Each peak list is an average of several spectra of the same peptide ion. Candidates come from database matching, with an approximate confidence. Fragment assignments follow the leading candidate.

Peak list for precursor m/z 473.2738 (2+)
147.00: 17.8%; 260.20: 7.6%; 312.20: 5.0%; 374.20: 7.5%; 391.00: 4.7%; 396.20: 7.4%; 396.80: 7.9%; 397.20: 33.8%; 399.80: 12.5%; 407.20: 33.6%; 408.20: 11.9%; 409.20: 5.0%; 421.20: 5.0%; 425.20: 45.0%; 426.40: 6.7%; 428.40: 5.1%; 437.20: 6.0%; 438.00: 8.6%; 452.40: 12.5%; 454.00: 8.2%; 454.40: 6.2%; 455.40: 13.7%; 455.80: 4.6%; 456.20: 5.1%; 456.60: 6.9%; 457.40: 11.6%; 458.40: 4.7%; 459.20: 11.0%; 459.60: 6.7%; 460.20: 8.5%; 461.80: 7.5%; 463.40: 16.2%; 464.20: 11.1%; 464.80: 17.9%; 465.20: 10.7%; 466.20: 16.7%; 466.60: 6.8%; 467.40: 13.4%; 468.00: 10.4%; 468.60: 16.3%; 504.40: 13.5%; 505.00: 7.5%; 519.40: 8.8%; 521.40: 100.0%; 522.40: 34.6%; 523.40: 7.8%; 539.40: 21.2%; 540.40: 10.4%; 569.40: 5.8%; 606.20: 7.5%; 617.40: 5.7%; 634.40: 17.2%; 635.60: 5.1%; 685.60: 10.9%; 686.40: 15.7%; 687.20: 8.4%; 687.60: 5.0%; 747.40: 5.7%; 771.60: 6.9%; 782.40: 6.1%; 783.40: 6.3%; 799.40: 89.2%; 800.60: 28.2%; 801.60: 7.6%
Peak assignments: {"y1 +K": 147.00, "y2 +I": 260.20, "y3 +F": 407.20, "y4 +N": 521.40, "y5 +L": 634.40, "y6 +L": 747.40, "b3 +E(-18.01)SL": 312.20, "b4 +L": 425.20, "b5 +N": 539.40, "b6 +F": 686.40, "b7 +I": 799.40, "y5-NH3": 617.40, "b7-NH3": 782.40, "y3 M+1": 408.20, "b4 M+1": 426.40, "y4 M+1": 522.40, "y5 M+1": 635.60, "b7 M+1": 800.60}
Best candidate: E(-18.01)SLLNFIK (near certain)
Cleavages seen: 6 of 7; Residues whose order the peaks leave open: E1-S2

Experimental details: The biological material was derived from Danio rerio. Fragmentation | CID. Expect fragment mass errors of up to 0.5 m/z.